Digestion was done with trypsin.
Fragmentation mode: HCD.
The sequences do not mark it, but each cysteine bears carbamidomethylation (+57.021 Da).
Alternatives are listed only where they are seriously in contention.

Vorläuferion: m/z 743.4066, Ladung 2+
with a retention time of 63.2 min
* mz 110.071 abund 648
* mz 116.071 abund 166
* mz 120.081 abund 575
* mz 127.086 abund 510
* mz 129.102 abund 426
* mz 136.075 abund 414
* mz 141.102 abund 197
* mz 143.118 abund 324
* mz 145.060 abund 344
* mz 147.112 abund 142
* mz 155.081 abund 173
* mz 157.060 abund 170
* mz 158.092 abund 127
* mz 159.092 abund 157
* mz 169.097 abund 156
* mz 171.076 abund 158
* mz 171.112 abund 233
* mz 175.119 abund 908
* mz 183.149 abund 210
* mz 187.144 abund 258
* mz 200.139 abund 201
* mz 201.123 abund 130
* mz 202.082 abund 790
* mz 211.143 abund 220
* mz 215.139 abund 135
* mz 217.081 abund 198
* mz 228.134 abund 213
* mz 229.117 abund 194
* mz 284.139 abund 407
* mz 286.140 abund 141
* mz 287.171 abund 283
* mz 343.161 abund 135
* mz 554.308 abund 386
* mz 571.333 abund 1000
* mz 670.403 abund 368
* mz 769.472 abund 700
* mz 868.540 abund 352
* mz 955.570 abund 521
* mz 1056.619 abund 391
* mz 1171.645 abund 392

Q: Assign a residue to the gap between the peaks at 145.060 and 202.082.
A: Taking the difference yields 57.022, in agreement with glycine (G), residue mass 57.021.

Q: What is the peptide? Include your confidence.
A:
1. SGGLDTSVVVPWLR 99%

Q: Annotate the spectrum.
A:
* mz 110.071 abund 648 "none"
* mz 116.071 abund 166 "none"
* mz 120.081 abund 575 "none"
* mz 127.086 abund 510 "none"
* mz 129.102 abund 426 "none"
* mz 136.075 abund 414 "none"
* mz 141.102 abund 197 "none"
* mz 143.118 abund 324 "internal GL-CO"
* mz 145.060 abund 344 "b(2)"
* mz 147.112 abund 142 "none"
* mz 155.081 abund 173 "none"
* mz 157.060 abund 170 "none"
* mz 158.092 abund 127 "y(1)-NH3"
* mz 159.092 abund 157 "immonium W"
* mz 169.097 abund 156 "none"
* mz 171.076 abund 158 "none"
* mz 171.112 abund 233 "internal GL"
* mz 175.119 abund 908 "y(1)"
* mz 183.149 abund 210 "none"
* mz 187.144 abund 258 "none"
* mz 200.139 abund 201 "none"
* mz 201.123 abund 130 "internal LD-CO"
* mz 202.082 abund 790 "b(3)"
* mz 211.143 abund 220 "none"
* mz 215.139 abund 135 "none"
* mz 217.081 abund 198 "internal DT"
* mz 228.134 abund 213 "internal GGL"
* mz 229.117 abund 194 "internal LD"
* mz 284.139 abund 407 "internal PW"
* mz 286.140 abund 141 "internal GLD"
* mz 287.171 abund 283 "none"
* mz 343.161 abund 135 "internal GGLD"
* mz 554.308 abund 386 "y(4)-NH3"
* mz 571.333 abund 1000 "y(4)"
* mz 670.403 abund 368 "y(5)"
* mz 769.472 abund 700 "y(6)"
* mz 868.540 abund 352 "y(7)"
* mz 955.570 abund 521 "y(8)"
* mz 1056.619 abund 391 "y(9)"
* mz 1171.645 abund 392 "y(10)"